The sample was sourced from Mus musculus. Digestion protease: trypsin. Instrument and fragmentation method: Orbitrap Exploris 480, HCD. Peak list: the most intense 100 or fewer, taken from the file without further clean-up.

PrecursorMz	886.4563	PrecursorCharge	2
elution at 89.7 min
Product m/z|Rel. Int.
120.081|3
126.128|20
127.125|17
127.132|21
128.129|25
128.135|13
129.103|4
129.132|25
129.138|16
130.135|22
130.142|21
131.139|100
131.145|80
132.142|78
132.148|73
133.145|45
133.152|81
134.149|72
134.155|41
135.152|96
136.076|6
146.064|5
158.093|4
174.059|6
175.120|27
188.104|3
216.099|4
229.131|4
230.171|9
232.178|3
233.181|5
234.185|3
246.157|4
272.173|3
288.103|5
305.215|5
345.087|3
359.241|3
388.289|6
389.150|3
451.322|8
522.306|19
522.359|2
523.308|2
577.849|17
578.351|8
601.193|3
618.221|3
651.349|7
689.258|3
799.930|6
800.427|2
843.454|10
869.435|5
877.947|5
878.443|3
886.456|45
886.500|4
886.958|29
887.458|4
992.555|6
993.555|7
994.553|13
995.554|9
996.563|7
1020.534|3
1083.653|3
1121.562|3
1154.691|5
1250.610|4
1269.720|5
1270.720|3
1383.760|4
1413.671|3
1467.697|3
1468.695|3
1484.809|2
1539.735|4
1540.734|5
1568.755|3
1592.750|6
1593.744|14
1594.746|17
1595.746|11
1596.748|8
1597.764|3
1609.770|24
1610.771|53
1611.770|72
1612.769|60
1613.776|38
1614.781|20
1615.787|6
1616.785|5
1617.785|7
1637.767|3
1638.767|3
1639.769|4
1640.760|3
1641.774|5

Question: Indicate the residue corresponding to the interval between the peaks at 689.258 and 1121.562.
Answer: The gap equals 432.304 and corresponds to lysine (K) with a TMTpro tag, which has a residue mass of 432.302.

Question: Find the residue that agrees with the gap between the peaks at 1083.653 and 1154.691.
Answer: For a gap of 71.038, the match is alanine (A), with residue mass 71.037.

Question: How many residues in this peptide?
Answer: 12 residues long.

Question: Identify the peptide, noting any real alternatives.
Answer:
- [Acetyl]-MNTNDAK[TMTpro]EYLAR [confident]

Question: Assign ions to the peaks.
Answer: tag reporter at 126.13; tag reporter at 127.13; tag reporter at 127.13; tag reporter at 128.13; tag reporter at 128.14; tag reporter at 129.13; tag reporter at 129.14; tag reporter at 130.14; tag reporter at 130.14; tag reporter at 131.14; tag reporter at 131.15; tag reporter at 132.14; tag reporter at 132.15; tag reporter at 133.15; tag reporter at 133.15; tag reporter at 134.15; tag reporter at 134.16; tag reporter at 135.15; imm(Y) at 136.08; a1 at 146.06; y1-NH3 at 158.09; b1 at 174.06; y1 at 175.12; y2-NH3 at 229.13; y2 at 246.16; b2 at 288.10; whole tag at 305.22; y3 at 359.24; b3 at 389.15; y4 at 522.31; y4 isotope at 523.31; y7++ at 577.85; y7++ isotope at 578.35; b5-NH3 at 601.19; b5 at 618.22; y5 at 651.35; b6 at 689.26; y11++ at 799.93; y11++ isotope at 800.43; p-NH3++ at 877.95; p-NH3++ isotope at 878.44; p++ at 886.46; p++ isotope at 886.96; p++ 2nd isotope at 887.46; y6 at 1083.65; b7 at 1121.56; y7 at 1154.69; b8 at 1250.61; y8 at 1269.72; y8 isotope at 1270.72; y9 at 1383.76; b9 at 1413.67; y10 at 1484.81

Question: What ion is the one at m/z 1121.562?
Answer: The signal at m/z 1121.562 is annotated b7: the first 7 residues (MNTNDAK), charge 1+.

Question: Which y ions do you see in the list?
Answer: y1, y2, y3, y4, y5, y6, y7, y8, y9, y10 and y11.

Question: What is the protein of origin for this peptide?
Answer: Adenylate kinase isoenzyme 5 (Ak5, Q920P5), residues 1 to 12.

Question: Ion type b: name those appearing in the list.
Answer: b1, b2, b3, b5, b6, b7, b8 and b9.